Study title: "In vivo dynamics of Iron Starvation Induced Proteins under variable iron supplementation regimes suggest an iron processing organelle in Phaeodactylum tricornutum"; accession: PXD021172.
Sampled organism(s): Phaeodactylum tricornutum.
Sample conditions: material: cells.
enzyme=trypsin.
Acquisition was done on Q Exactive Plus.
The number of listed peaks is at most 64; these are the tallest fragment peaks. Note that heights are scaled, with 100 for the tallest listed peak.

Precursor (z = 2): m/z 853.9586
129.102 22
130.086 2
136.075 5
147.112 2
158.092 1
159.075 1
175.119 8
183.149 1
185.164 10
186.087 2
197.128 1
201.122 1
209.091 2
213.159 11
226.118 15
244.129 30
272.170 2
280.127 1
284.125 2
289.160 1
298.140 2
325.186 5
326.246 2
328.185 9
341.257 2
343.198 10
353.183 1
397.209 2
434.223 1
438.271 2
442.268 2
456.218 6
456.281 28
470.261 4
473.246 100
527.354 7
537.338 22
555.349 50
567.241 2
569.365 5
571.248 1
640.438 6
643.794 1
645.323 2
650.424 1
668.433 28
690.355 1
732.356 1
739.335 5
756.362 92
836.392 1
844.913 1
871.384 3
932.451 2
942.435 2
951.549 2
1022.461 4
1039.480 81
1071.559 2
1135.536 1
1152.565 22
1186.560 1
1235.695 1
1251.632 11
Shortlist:
  LVDKVIPADPADPNSR | 99%
Monoisotopic mass: 1705.8999 Da; Precursor mass error: +1.6 ppm; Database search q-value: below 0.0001; Source protein: Acetyl-coa carboxylase (ACC1, B7G7S4); Species: Phaeodactylum tricornutum; Measured neutral mass: 1705.903 Da; Stretches of unproven order: L1-V2, P10-D12, P13-S15
Fragment ions:
  158.092 y(1)-NH3
  175.119 y(1)
  185.164 a(2)
  213.159 b(2)
  244.129 int DK
  284.125 int PAD
  328.185 b(3)
  343.198 int VDK
  397.209 int IPAD
  438.271 b(4)-H2O
  442.268 int VDKV
  456.218 y(4)-NH3
  456.281 b(4)
  473.246 y(4)
  527.354 a(5)
  537.338 b(5)-H2O
  555.349 b(5)
  567.241 int PADPAD
  571.248 y(5)-NH3
  640.438 a(6)
  650.424 b(6)-H2O
  668.433 b(6)
  739.335 y(7)-NH3
  756.362 y(7)
  871.384 y(8)
  942.435 y(9)
  951.549 b(9)
  1022.461 y(10)-NH3
  1039.480 y(10)
  1135.536 y(11)-NH3
  1152.565 y(11)
  1251.632 y(12)